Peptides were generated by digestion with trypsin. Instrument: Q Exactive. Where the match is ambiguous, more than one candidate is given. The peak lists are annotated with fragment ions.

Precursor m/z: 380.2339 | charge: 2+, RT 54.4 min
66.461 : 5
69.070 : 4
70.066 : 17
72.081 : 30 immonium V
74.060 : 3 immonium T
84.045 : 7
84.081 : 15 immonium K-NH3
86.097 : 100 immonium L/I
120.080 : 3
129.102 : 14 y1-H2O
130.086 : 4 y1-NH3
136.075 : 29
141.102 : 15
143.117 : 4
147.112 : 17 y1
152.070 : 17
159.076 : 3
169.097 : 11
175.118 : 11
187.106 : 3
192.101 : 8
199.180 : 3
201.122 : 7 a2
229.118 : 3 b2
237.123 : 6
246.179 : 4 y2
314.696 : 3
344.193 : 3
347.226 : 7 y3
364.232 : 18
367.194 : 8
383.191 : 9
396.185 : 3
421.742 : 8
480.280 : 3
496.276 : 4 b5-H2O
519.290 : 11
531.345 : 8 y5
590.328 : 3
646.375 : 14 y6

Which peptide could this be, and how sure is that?
- IDAITVK - 99%

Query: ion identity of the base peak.
m/z: 86.097 | Ion: immonium L/I | Description: the immonium ion of leucine or isoleucine

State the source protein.
Cytochrome b-c1 complex subunit 1, mitochondrial (COR1, P07256), residues 410 to 416.

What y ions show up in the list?
y1, y2, y3, y5 and y6.